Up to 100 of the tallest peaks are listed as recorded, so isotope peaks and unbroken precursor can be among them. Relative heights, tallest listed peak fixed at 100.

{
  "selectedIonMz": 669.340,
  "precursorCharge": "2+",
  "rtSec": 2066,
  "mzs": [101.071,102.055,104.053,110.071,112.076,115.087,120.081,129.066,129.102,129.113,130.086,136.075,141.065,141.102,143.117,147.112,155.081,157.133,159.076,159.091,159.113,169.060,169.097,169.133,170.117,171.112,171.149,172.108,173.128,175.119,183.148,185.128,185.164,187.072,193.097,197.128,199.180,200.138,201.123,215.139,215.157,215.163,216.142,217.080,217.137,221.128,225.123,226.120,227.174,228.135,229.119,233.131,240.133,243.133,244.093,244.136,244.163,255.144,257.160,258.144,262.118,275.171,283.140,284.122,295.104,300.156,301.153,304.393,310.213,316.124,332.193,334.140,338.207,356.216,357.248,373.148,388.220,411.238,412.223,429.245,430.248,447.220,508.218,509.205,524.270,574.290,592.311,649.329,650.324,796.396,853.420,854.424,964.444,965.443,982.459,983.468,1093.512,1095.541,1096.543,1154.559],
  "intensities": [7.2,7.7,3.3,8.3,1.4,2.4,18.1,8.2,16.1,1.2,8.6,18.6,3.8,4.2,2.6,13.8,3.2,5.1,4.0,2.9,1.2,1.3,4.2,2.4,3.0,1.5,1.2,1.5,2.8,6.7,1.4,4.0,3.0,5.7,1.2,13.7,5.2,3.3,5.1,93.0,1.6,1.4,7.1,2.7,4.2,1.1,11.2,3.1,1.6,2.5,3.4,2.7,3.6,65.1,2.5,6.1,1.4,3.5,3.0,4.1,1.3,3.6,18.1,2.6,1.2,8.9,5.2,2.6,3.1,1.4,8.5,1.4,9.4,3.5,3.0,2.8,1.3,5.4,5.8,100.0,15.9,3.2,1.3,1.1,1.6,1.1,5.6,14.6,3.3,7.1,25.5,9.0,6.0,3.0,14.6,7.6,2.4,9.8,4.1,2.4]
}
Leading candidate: EIIEGFGYPGQK
Estimated probability: 0.99
Elemental formula: C62H92N14O19
Calculated monoisotopic mass: 1336.6663 Da
Matched intensity: 77%
Bonds covered: 10 of 11
Protein: Uncharacterized protein (PCOR1329_LOCUS60788, A0ABN9VTZ3)
Precursor neutral mass: 1336.665 Da
Order taken from the database: E1-I2
Fragment ions:
ion	m/z
Q immonium	101.07
a1	102.06
F immonium	120.08
y1-H2O	129.10
y1-NH3	130.09
Y immonium	136.08
y1	147.11
internal PG	155.08
internal EG-CO	159.08
internal EG-H2O	169.06
internal EG	187.07
internal II-CO	199.18
a2	215.14
a2 isotope	216.14
b2-H2O	225.12
internal II	227.17
b2	243.13
b2 isotope	244.14
y2-H2O	257.16
y2-NH3	258.14
internal GFG	262.12
y2	275.17
internal PGQ	283.14
internal IEG	300.16
y3	332.19
internal EGF	334.14
b3-H2O	338.21
b3	356.22
y4-NH3	412.22
y4	429.25
y4 isotope	430.25
internal IEGF	447.22
b5-H2O	524.27
y5	592.31
y6	649.33
y7	796.40
y8	853.42
y8 isotope	854.42
y9-H2O	964.44
y9-H2O isotope	965.44
y9	982.46
y9 isotope	983.47
y10	1095.54
y10 isotope	1096.54

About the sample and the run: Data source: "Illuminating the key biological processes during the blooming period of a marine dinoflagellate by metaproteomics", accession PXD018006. Biological source: Prorocentrum donghaiense. Enzyme: trypsin. Acquired on Q Exactive HF with HCD.